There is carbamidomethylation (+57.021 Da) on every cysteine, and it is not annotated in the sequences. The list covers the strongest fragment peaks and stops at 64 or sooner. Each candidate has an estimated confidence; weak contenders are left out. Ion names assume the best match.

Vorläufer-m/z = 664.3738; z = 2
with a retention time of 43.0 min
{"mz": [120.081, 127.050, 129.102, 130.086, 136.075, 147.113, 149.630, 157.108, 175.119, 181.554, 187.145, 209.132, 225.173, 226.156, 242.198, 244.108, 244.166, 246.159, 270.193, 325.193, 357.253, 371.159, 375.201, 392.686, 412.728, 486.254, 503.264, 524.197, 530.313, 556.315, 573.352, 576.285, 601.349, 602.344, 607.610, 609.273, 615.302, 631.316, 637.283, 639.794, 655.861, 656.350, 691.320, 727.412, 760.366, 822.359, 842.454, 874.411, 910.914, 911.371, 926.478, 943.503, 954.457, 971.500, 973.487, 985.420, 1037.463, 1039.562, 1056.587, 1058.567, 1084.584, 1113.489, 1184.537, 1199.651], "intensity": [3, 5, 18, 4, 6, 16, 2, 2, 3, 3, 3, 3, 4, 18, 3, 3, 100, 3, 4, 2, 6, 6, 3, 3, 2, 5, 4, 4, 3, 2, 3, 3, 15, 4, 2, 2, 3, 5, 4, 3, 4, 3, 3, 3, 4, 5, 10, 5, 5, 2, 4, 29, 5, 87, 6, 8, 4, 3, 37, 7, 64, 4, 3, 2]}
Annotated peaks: 147.113 y1 +K, 244.166 y2 +P, 357.253 y3 +I, 727.412 y7, 1058.567 y10 +PYA, 270.193 b2 +RI, 530.313 b4 +PY, 601.349 b5 +A, 842.454 b8 +PSG, 971.500 b9 +E, 486.254 b9^2, 1084.584 b10 +I, 129.102 y1-H2O, 130.086 y1-NH3, 226.156 y2-H2O, 943.503 y9-H2O, 412.728 b8-H2O^2, 954.457 b9-NH3, 242.198 a2, 573.352 a5, 1056.587 a10, 655.861 precursor-NH3^2, 371.159 int. PSGE, 136.075 immonium Y
Best hit: RIPYAPSGEIPK (99%)
PTMs: none; Matched intensity: 76%; From protein: UDP-glucose 6-dehydrogenase (UGDH, O60701); Organism: Homo sapiens; Observed mass: 1326.733 Da

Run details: Organism of origin: Homo sapiens. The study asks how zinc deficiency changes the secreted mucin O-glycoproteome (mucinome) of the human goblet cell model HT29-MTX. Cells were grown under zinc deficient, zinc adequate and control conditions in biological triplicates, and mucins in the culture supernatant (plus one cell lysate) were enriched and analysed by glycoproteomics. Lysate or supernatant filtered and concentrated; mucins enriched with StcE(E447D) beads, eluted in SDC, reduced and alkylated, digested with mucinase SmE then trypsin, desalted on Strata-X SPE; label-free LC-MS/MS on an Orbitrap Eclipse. The peptides come from proteins digested with trypsin. Precursors were fragmented using HCD; instrument: Orbitrap Eclipse.